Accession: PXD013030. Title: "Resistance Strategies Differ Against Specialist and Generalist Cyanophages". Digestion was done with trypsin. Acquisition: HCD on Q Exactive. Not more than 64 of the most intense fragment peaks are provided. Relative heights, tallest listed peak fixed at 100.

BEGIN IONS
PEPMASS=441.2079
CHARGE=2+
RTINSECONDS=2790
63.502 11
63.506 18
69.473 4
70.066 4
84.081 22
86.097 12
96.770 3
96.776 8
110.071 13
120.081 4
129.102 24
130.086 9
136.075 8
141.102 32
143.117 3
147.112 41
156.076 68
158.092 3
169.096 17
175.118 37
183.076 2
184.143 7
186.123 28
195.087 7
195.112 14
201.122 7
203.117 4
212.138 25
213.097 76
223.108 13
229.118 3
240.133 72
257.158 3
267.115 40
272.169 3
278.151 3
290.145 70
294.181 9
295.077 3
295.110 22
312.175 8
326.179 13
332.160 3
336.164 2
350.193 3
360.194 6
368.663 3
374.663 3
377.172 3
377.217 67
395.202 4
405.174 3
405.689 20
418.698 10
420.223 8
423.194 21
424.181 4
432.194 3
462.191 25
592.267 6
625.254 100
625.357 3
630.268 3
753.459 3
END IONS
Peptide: AK[+57.0215]YGDDR
Estimated confidence: 65%
Runners-up: [+57.0215]-AKYGDDR (confidence 5%)
Same sequence; the site is what is uncertain.
Measured neutral mass: 880.401 Da
Marked peaks for the leading candidate: 175.12: y1, 290.15: y2, 405.17: y3, 462.19: y4, 625.25: y5, 405.69: y6^2, 257.16: b2, 420.22: b3, 592.27: b5, 158.09: y1-17, 240.13: b2-17, 136.08: Y immonium